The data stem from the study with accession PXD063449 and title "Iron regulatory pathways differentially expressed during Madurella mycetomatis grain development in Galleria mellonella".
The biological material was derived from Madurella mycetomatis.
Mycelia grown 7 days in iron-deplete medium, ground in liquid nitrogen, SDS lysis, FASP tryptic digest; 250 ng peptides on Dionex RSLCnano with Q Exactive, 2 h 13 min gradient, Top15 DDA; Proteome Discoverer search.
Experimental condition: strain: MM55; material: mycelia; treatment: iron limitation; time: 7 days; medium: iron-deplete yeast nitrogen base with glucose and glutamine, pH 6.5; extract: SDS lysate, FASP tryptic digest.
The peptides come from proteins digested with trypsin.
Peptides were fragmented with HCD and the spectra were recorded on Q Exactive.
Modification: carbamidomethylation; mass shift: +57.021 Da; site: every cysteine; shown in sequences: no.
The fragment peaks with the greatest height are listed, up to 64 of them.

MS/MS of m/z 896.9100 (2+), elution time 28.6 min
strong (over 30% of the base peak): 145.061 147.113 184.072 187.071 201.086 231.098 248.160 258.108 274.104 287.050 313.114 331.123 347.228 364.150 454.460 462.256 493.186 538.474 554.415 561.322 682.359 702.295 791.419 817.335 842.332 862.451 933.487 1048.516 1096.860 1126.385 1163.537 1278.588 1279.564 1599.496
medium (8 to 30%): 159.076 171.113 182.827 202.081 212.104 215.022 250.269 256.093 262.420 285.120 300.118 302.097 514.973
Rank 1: IGSGEADDN(deam)AATEVDVTK, probability 0.99
PTMs: deamidation on N9
Chemical formula: C72H117N19O34
Precursor mass error: +2.5 ppm
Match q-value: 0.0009
Protein match: Large ribosomal subunit protein uL3 (MMYC01_200726, A0A175WGT8)
Location: 286-303
Organism: Madurella mycetomatis
Precursor neutral mass: 1791.805 Da
Fragment assignments: GS internal = 145.061, y1 = 147.113, GE-CO internal = 159.076, b2 = 171.113, GSG-H2O internal = 184.072, GE internal = 187.071, EA internal = 201.086, GSG internal = 202.081, TE internal = 231.098, y2 = 248.160, SGE-H2O internal = 256.093, GEA internal = 258.108, SGE internal = 274.104, ADD internal = 302.097, GSGE internal = 331.123, y3 = 347.228, y4 = 462.256, y5 = 561.322, y7 = 791.419, y8 = 862.451, y9 = 933.487, y10 = 1048.516, y11 = 1163.537